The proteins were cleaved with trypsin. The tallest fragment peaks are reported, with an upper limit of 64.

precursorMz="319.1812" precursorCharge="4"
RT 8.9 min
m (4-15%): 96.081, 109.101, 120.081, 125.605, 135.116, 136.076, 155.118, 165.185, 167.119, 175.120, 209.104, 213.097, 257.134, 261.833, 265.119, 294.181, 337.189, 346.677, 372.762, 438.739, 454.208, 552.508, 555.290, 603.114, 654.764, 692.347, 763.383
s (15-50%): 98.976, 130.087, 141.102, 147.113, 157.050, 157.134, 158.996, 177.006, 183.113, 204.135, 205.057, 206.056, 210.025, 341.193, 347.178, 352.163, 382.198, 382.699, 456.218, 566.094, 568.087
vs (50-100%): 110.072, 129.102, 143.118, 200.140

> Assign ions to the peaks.
110.072 imm. H, 129.102 y1-H2O, 130.087 y1-NH3, 147.113 y1, 200.140 a2, 204.135 y2, 341.193 y3, 346.677 y6++, 352.163 HVD internal, 382.198 y7++, 438.739 y8++, 456.218 y4, 555.290 y5, 692.347 y6, 763.383 y7

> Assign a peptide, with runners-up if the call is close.
NIAVIAHVDHGK (99%)